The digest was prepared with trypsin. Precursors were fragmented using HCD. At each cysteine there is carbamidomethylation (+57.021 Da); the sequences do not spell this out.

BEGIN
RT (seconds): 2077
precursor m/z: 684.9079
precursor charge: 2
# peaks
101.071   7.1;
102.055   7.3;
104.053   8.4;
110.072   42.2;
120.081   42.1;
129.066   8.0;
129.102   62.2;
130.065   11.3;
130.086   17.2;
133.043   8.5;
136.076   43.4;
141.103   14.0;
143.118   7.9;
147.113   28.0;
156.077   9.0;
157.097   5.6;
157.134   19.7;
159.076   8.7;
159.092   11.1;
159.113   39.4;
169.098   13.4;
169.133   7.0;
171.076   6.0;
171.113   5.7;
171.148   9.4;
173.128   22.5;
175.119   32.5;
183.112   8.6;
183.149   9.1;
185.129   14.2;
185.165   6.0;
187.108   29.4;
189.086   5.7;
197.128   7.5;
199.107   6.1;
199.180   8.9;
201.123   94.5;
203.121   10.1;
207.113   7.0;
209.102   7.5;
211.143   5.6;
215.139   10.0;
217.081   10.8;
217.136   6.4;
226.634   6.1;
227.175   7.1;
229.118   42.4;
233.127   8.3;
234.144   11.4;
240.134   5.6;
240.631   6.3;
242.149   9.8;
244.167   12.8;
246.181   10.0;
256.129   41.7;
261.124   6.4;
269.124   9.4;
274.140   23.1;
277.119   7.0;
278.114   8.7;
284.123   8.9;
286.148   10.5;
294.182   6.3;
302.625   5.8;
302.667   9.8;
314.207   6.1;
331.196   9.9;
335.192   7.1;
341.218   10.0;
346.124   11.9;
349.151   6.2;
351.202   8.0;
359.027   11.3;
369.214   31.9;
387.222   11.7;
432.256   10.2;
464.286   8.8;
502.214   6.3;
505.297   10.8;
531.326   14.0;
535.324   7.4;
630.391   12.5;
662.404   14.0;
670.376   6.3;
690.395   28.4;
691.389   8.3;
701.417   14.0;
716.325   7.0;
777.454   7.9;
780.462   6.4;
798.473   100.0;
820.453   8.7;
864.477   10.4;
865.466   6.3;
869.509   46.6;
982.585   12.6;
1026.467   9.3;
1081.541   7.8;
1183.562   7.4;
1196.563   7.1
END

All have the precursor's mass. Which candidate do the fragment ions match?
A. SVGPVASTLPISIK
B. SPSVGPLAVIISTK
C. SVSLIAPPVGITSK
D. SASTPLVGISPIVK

The answer is C.

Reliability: secure, 99%
Matched peaks: 147.113 (y1 +K), 234.144 (y2 +S), 335.192 (y3 +T), 505.297 (y5 +GI), 701.417 (y7 +PV), 798.473 (y8 +P), 869.509 (y9 +A), 982.585 (y10 +I), 187.108 (b2 +SV), 274.140 (b3 +S), 387.222 (b4 +L), 129.102 (y1-H2O), 130.086 (y1-NH3), 780.462 (y8-H2O), 169.098 (b2-H2O), 256.129 (b3-H2O), 369.214 (b4-H2O), 159.113 (a2), 294.182 (int. PPV), 314.207 (int. SLI), 351.202 (int. PPVG), 464.286 (int. PPVGI)